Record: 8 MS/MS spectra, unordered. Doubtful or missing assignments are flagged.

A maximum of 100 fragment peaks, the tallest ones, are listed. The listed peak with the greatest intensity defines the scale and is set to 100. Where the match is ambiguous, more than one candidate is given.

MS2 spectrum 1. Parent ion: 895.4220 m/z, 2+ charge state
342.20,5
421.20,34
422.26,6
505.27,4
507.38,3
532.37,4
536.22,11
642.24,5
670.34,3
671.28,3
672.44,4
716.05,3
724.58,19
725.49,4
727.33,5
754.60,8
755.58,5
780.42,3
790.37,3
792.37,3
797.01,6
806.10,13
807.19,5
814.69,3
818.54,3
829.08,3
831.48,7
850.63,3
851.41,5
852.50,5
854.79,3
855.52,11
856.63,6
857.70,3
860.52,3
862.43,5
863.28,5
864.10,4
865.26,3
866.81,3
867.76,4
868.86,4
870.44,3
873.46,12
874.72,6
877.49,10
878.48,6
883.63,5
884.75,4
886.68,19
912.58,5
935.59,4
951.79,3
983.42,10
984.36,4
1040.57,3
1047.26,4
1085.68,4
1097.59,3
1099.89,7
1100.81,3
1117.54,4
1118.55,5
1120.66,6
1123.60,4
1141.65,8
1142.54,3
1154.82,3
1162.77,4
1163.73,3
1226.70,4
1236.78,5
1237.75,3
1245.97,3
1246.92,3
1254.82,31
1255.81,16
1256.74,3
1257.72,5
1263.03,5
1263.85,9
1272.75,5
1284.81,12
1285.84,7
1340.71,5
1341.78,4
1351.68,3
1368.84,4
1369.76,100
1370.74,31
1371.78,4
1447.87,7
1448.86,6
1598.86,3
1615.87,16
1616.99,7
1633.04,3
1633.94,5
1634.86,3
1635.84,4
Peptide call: [+229.1629]-GYGYGQGAGTLN[+0.9840]MDR
Confidence: 98%
Molecular formula: C73[13C]4H117N20[15N]O26S; Bond coverage: 12 of 14; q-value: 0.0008; Order not fixed by the main ion series: G1-Y2, M13-D14
Identified fragments: 421.20 y(3), 507.38 b(3), 536.22 y(4), 670.34 b(4), 727.33 b(5), 855.52 b(6), 856.63 b(6) isotope, 860.52 y(8)-H2O, 886.68 prec-H2O++, 912.58 b(7), 935.59 y(9), 983.42 b(8), 984.36 b(8) isotope, 1040.57 b(9), 1120.66 y(11), 1123.60 b(10)-H2O, 1141.65 b(10), 1142.54 b(10) isotope, 1236.78 b(11)-H2O, 1254.82 b(11), 1255.81 b(11) isotope, 1340.71 y(13), 1351.68 b(12)-H2O, 1369.76 b(12), 1370.74 b(12) isotope, 1598.86 b(14)-NH3, 1615.87 b(14), 1616.99 b(14) isotope

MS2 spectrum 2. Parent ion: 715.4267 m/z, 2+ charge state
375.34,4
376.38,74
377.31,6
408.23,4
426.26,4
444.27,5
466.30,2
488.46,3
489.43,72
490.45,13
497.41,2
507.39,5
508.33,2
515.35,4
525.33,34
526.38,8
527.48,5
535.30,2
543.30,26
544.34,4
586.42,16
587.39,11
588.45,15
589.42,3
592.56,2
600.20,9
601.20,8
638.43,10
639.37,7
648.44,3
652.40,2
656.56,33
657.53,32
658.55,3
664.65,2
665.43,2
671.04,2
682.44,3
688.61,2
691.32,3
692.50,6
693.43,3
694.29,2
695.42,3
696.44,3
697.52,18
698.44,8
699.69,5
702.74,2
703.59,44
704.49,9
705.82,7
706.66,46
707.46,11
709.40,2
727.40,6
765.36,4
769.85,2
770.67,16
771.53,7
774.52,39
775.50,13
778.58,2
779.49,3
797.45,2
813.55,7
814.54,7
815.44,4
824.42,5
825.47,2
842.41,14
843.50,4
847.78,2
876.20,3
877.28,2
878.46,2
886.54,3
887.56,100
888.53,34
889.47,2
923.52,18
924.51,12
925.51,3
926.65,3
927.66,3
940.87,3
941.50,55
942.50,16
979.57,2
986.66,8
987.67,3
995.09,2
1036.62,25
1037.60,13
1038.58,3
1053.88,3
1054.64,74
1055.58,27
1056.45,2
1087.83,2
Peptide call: EVNTVLADVIK[+229.1629]
Confidence: 99%
Molecular formula: C61[13C]4H113N14[15N]O20; Bond coverage: 7 of 10; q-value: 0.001; Order not fixed by the main ion series: E1-T4
Identified fragments: 376.38 y(1), 377.31 y(1) isotope, 426.26 b(4)-H2O, 444.27 b(4), 489.43 y(2), 490.45 y(2) isotope, 525.33 b(5)-H2O, 526.38 b(5)-H2O isotope, 543.30 b(5), 588.45 y(3), 589.42 y(3) isotope, 638.43 b(6)-H2O, 703.59 y(4), 704.49 y(4) isotope, 706.66 prec-H2O++, 709.40 b(7)-H2O, 727.40 b(7), 774.52 y(5), 775.50 y(5) isotope, 824.42 b(8)-H2O, 842.41 b(8), 843.50 b(8) isotope, 887.56 y(6), 888.53 y(6) isotope, 923.52 b(9)-H2O, 941.50 b(9), 942.50 b(9) isotope, 986.66 y(7), 987.67 y(7) isotope, 1036.62 b(10)-H2O, 1054.64 b(10), 1055.58 b(10) isotope

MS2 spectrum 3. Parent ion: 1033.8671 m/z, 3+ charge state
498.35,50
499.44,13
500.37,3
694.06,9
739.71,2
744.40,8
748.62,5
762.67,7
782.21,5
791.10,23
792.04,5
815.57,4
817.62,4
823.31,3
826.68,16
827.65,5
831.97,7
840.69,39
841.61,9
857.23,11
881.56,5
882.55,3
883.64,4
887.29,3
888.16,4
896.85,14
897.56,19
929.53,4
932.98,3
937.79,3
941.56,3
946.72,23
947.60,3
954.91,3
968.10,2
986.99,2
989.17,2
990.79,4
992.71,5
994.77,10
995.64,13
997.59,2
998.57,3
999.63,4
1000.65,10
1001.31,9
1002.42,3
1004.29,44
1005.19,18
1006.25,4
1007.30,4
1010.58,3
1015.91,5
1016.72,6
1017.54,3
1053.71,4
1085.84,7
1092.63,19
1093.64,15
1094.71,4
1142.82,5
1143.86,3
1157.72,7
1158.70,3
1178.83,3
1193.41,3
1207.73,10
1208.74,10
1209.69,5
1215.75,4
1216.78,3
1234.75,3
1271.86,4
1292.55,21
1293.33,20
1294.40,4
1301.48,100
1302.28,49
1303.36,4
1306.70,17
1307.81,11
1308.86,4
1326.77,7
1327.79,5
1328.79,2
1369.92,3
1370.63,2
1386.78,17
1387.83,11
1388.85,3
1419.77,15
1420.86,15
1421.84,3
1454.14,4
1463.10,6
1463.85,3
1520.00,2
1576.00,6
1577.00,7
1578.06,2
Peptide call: [+229.1629]-IQGSEHLYNDHGVIVDYNTTDPLIR as its M+1 isotope
Confidence: 85%
Competing matches: [+229.1629]-IQGSEHLYN[+0.9840]DHGVIVDYNTTDPLIR (10%)
The extra dalton could be deamidation or an isotope peak.
Molecular formula: C134[13C]4H213N36[15N]O44; Bond coverage: 13 of 24; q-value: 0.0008; Order not fixed by the main ion series: I1-E5, L7-Y8, N9-D10, T19-D21, P22-R25
Identified fragments, taking the likeliest candidate: 498.35 y(4), 499.44 y(4) isotope, 694.06 b(10)++, 744.40 b(5), 791.10 b(12)++, 815.57 y(7), 840.69 b(13)++, 857.23 y(15)++, 881.56 b(6), 882.55 b(6) isotope, 896.85 b(14)++, 929.53 y(8), 946.72 b(15)++, 1004.29 b(16)++, 1092.63 y(9), 1093.64 y(9) isotope, 1157.72 b(8), 1158.70 b(8) isotope, 1207.73 y(10), 1301.48 b(21)++, 1306.70 y(11), 1307.81 y(11) isotope, 1386.78 b(10), 1387.83 b(10) isotope, 1419.77 y(12), 1420.86 y(12) isotope, 1576.00 y(14), 1577.00 y(14) isotope

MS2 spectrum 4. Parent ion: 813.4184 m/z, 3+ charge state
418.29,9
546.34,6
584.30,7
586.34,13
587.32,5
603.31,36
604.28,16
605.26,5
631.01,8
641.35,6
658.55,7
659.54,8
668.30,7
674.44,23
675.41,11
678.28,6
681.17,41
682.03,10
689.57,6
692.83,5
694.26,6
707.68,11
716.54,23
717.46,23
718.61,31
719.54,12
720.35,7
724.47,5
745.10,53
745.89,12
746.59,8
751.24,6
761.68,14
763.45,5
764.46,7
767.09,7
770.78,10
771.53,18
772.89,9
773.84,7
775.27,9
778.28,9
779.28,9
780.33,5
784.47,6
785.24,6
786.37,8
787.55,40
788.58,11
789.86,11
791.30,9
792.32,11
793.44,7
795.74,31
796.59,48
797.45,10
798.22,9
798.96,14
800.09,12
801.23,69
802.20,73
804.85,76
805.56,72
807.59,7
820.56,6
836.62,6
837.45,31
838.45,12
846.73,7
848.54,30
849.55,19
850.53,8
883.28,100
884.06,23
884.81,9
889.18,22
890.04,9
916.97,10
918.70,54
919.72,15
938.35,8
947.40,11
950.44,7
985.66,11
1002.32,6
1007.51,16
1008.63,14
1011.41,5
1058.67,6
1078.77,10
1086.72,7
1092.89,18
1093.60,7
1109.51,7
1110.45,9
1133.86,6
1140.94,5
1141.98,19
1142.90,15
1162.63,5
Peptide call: [+229.1629]-VFLQMPSEQAAGLYAGQYVH
Confidence: 90%
Molecular formula: C109[13C]4H169N26[15N]O31S; Bond coverage: 9 of 19; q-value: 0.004; Order not fixed by the main ion series: V1-M5, P6-A10, Y18-H20
Identified fragments: 418.29 y(3), 546.34 y(4), 603.31 y(5), 604.28 y(5) isotope, 674.44 y(6), 675.41 y(6) isotope, 681.17 b(10)++, 716.54 b(11)++, 745.10 b(12)++, 795.74 y(15)++, 801.23 b(13)++, 837.45 y(7), 838.45 y(7) isotope, 848.54 b(5), 849.55 b(5) isotope, 883.28 b(14)++, 918.70 b(15)++, 950.44 y(8), 1007.51 y(9)

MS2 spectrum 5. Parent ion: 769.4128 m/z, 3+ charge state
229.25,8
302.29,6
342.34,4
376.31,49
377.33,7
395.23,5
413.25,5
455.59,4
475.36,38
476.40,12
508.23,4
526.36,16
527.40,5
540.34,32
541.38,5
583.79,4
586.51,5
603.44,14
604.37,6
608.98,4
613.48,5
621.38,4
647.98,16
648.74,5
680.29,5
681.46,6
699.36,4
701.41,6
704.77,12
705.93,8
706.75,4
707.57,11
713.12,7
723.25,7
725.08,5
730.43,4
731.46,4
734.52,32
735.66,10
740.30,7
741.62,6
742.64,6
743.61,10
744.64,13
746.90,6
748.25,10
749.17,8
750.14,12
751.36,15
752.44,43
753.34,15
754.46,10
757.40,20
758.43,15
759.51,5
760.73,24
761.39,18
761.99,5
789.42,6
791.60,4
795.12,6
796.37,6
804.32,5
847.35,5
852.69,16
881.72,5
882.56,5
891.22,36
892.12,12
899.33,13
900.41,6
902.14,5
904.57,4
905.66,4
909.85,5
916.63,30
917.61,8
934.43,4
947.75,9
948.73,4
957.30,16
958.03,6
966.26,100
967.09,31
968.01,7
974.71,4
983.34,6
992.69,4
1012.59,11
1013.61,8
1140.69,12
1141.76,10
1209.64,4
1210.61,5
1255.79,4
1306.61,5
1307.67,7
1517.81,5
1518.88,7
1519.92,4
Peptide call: EIVAISSAQLQDFDWQVK[+229.1629]
Confidence: 99%
Molecular formula: C102[13C]4H165N24[15N]O32; Bond coverage: 13 of 17; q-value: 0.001; Order not fixed by the main ion series: E1-V3, S7-Q9
Identified fragments: 342.34 b(3), 376.31 y(1), 377.33 y(1) isotope, 413.25 b(4), 475.36 y(2), 476.40 y(2) isotope, 526.36 b(5), 527.40 b(5) isotope, 583.79 y(7)++, 603.44 y(3), 604.37 y(3) isotope, 613.48 b(6), 647.98 y(8)++, 704.77 y(9)++, 789.42 y(4), 852.69 b(15)++, 891.22 y(13)++, 904.57 y(5), 916.63 b(16)++, 947.75 y(14)++, 957.30 b(17)-H2O++, 966.26 b(17)++, 1012.59 b(10), 1013.61 b(10) isotope, 1140.69 b(11), 1141.76 b(11) isotope, 1255.79 b(12), 1517.81 b(14)

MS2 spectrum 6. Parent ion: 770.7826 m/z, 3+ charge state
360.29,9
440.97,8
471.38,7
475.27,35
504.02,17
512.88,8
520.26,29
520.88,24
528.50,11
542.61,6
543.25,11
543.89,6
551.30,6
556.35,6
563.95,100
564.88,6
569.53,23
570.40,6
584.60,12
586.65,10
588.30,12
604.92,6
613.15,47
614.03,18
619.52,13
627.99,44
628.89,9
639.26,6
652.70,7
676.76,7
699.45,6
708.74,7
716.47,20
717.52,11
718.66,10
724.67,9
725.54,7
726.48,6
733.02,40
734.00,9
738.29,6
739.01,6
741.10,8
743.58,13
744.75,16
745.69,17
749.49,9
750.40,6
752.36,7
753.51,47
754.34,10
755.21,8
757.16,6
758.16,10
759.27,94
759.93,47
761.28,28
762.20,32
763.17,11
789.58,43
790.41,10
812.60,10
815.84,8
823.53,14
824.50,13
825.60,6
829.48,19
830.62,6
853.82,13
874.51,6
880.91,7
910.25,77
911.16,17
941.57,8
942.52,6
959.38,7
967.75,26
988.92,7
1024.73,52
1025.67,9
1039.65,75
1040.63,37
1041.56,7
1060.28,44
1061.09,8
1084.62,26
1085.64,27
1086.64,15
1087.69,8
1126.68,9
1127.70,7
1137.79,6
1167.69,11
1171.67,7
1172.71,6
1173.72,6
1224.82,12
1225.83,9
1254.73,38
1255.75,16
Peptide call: [+229.1629]-VINPAVGSGLSPLLPLAM[+15.9949]SAR as its M+2 isotope
Confidence: 85%
Competing matches: none of these (15%)
Molecular formula: C100[13C]4H179N26[15N]O29S; Bond coverage: 10 of 20; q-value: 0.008; Order not fixed by the main ion series: V1-N3, P4-A5, G7-S8, P12-L13, P15-L16, A17-R21
Identified fragments: 528.50 a(3), 543.25 y(10)++, 551.30 y(5), 556.35 b(3), 569.53 b(10)++, 586.65 y(11)++, 613.15 b(11)++, 724.67 b(5), 743.58 y(15)++, 761.28 y(7), 823.53 b(6), 874.51 y(8), 967.75 b(8), 1024.73 b(9), 1025.67 b(9) isotope, 1084.62 y(10), 1137.79 b(10), 1171.67 y(11), 1172.71 y(11) isotope, 1224.82 b(11), 1225.83 b(11) isotope

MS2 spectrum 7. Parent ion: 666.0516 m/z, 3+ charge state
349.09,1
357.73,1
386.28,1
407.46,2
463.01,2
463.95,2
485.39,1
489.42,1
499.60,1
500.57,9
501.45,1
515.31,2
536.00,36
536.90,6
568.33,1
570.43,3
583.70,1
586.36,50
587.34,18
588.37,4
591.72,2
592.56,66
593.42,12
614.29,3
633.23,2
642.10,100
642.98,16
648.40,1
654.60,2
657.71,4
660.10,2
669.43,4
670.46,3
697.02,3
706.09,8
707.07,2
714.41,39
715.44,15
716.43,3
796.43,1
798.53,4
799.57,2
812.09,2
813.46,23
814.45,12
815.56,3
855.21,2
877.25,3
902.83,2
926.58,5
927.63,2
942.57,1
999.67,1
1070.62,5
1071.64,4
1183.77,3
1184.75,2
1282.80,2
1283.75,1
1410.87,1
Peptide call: [+229.1629]-NLENIEAGRGQVLVPR as its M+2 isotope
Confidence: 60%
Competing matches: none of these (40%)
Identified fragments: 536.00 b(8)++, 586.36 b(3), 587.34 b(3) isotope, 591.72 y(11)++, 642.10 b(10)++, 706.09 b(11)++, 813.46 b(5), 814.45 b(5) isotope, 1070.62 b(8), 1071.64 b(8) isotope

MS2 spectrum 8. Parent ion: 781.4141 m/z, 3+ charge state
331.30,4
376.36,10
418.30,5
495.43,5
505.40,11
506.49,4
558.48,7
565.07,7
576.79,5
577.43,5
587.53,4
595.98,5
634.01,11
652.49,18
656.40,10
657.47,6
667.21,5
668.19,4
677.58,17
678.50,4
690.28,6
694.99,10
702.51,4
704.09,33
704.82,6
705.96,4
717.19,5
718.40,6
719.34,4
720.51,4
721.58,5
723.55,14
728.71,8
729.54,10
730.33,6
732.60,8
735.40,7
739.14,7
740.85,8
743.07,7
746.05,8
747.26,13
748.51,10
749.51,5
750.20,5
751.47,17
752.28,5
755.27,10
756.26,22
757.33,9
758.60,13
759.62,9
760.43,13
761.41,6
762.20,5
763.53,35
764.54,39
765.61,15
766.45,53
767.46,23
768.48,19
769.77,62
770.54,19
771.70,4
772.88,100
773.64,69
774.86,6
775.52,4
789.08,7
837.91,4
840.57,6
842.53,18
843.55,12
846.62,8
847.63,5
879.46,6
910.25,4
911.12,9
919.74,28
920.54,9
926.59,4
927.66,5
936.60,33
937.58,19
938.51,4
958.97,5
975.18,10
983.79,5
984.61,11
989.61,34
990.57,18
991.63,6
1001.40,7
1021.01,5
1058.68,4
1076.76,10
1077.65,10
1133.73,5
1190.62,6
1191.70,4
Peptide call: [+229.1629]-LEQELFSGGN[+0.9840]TGINFEK[+229.1629]
Confidence: 95%
Molecular formula: C99[13C]8H166N22[15N]2O34; Bond coverage: 12 of 16; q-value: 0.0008; Order not fixed by the main ion series: L1-E4, N10-T11
Identified fragments: 376.36 y(1), 505.40 y(2), 506.49 y(2) isotope, 634.01 y(10)++, 652.49 y(3), 677.58 y(11)++, 694.99 b(11)-H2O++, 704.09 b(11)++, 723.55 b(12)-H2O++, 729.54 b(4), 748.51 y(4)-H2O, 766.45 y(4), 767.46 y(4) isotope, 842.53 b(5), 879.46 y(5), 919.74 b(15)++, 936.60 y(6), 937.58 y(6) isotope, 975.18 b(16)-H2O++, 989.61 b(6), 990.57 b(6) isotope, 1076.76 b(7), 1133.73 b(8), 1190.62 b(9)

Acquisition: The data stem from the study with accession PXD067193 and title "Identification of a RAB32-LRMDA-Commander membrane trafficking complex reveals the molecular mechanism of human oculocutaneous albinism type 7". The origin of the sample is Homo sapiens. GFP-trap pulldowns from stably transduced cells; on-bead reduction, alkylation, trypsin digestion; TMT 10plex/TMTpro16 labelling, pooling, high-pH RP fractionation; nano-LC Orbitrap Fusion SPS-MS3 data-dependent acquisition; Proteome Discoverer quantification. Recorded for this sample: material: GFP-trap pulldown from cultured cells; treatment: GFP-trap pull-down; method: TMT 10plex, high-pH fractionated, SPS-MS3, Proteome Discoverer result file. Peptides were produced with trypsin as the protease. These are CID spectra. The fragment scans are low resolution (about ±0.5 m/z).